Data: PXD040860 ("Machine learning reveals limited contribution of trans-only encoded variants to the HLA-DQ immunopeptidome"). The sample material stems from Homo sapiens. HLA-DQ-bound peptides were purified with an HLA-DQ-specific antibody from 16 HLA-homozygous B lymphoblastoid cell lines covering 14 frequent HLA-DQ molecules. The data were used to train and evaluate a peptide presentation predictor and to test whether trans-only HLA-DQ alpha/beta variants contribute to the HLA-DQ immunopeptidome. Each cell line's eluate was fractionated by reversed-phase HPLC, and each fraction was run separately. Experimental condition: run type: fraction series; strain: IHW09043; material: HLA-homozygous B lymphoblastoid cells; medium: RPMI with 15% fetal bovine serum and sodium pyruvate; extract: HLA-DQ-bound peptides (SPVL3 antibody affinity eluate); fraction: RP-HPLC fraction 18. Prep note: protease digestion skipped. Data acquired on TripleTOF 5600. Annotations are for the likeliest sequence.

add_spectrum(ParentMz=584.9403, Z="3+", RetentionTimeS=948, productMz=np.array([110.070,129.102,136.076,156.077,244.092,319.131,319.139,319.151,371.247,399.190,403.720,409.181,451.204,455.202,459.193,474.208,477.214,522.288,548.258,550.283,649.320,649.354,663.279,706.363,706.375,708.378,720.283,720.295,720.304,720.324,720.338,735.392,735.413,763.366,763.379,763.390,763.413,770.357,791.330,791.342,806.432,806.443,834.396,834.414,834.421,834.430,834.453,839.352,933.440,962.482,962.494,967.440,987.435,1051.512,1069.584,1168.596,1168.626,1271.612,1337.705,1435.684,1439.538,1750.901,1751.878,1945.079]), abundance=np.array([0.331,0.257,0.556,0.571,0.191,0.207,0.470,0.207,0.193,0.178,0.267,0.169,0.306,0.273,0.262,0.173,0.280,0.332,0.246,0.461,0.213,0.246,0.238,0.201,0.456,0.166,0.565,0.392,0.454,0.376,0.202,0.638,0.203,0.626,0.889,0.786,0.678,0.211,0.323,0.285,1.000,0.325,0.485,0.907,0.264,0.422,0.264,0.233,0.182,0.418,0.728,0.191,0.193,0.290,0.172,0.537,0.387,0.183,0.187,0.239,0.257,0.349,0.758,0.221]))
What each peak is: y(1)+ +H (156.077), y(2)+ +Y (319.139), y(4)+ +GT (477.214), y(6)+ +DA (663.279), y(7)+ +G (720.295), y(8)+ +A (791.330), b(3)+ +YRM (451.204), b(4)+ +V (550.283), b(5)+ +V (649.354), b(6)+ +G (706.375), b(7)+ +G (763.390), b(8)+ +A (834.430), b(9)+ +Q (962.482), y(4)-H2O+ (459.193), a(4)+ (522.288), a(8)+ (806.432), int. AGD (244.092), immonium H (110.070), immonium Y (136.076)
Sequence: YRMVVGGAQAGDAGTYH
Confidence in the match: 0.99
Modifications: none
Elemental formula: C75H113N23O24S
Precursor error: -3.4 ppm
Explained intensity: 35%
Bonds covered: 12 of 16
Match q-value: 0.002
From protein: Immunoglobulin superfamily member 8 (IGSF8, Q969P0)
Location: 253-269
Observed mass: 1751.799 Da
Residues the ladder does not order: Y1-M3, D12-A13, G14-T15